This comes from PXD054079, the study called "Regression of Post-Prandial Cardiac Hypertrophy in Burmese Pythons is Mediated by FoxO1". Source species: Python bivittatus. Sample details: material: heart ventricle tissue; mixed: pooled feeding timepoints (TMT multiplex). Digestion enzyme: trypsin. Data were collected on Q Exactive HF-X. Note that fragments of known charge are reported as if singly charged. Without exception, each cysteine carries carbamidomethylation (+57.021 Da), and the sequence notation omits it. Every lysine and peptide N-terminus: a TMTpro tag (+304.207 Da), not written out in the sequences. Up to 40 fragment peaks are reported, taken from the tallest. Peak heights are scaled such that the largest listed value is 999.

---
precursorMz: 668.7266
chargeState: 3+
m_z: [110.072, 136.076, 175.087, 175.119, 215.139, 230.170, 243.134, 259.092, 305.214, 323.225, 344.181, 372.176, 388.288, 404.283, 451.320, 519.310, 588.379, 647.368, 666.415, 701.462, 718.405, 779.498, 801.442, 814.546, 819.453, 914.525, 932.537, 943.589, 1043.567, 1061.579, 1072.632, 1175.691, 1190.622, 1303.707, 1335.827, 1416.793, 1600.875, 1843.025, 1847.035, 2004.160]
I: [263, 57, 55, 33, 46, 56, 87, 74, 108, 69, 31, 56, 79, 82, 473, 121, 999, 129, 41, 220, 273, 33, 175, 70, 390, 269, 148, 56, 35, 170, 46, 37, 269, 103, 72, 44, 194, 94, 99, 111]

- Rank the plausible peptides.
  VDQATLEELIHK 99%

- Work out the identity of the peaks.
  451.32	y(1)
588.38	y(2)
701.46	y(3)
814.55	y(4)
943.59	y(5)
1072.63	y(6)
1600.88	y(11)
404.28	b(1)
519.31	b(2)
647.37	b(3)
718.41	b(4)
819.45	b(5)
932.54	b(6)
1061.58	b(7)
1190.62	b(8)
1303.71	b(9)
1416.79	b(10)
801.44	b(5)-H2O
914.53	b(6)-H2O
1043.57	b(7)-H2O
2004.16	p
215.14	internal TL
243.13	internal LE
259.09	internal EE
344.18	internal TLE
372.18	internal LEE
110.07	imm H
305.21	intact tag

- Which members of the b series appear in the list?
  b1, b2, b3, b4, b5, b6, b7, b8, b9 and b10.

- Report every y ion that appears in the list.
  y1, y2, y3, y4, y5, y6 and y11.

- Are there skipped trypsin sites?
  None were missed.